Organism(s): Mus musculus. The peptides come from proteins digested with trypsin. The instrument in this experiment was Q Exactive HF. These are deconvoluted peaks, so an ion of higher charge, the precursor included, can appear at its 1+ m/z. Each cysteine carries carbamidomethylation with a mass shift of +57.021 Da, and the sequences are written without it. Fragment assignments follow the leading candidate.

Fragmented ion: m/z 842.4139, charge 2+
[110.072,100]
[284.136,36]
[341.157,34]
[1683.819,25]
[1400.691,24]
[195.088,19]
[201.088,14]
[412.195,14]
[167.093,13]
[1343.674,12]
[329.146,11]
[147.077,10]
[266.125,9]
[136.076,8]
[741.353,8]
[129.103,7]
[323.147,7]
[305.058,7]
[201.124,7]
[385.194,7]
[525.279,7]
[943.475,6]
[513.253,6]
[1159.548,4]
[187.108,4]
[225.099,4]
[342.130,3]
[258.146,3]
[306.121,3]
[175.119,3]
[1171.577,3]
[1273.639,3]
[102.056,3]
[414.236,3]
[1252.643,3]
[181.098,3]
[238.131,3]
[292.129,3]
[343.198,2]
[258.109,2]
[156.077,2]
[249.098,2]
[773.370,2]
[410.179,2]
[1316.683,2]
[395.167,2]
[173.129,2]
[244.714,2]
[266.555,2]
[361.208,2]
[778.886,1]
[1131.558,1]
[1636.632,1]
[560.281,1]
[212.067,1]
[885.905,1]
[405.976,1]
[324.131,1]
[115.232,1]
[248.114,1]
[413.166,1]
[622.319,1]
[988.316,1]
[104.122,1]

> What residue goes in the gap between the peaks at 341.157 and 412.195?
Difference 71.038, in line with alanine (A) (residue mass 71.037).

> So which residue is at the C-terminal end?
Glutamine (Q).

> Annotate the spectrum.
102.056 (imm. E), 110.072 (imm. H), 136.076 (imm. Y), 147.077 (y1), 167.093 (int(GH-CO)), 187.108 (int(VS)), 195.088 (int(GH)), 212.067 (b2-NH3), 258.146 (int(AVS)), 266.125 (y2-H2O), 284.136 (y2), 323.147 (y3-H2O), 324.131 (y3-NH3), 341.157 (y3), 385.194 (b3), 395.167 (y4-NH3), 412.195 (y4), 513.253 (b4), 525.279 (y5), 741.353 (y7), 773.370 (b6), 943.475 (b8), 1131.558 (a10), 1159.548 (b10), 1171.577 (y11), 1343.674 (b12), 1400.691 (b13), 1683.819 (precursor)

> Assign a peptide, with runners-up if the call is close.
NNRQPYAVSELAGHQ, 0.99

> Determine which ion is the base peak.
At m/z 110.072 the ion is imm. H, which denotes the immonium ion of histidine.

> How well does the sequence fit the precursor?
Theory gives m/z 842.4135; the error is then +0.5 ppm.

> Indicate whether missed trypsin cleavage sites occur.
Yes: after R3 (1 in all).

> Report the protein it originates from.
Large ribosomal subunit protein uL4 (Rpl4, Q9D8E6), residues 47 to 61.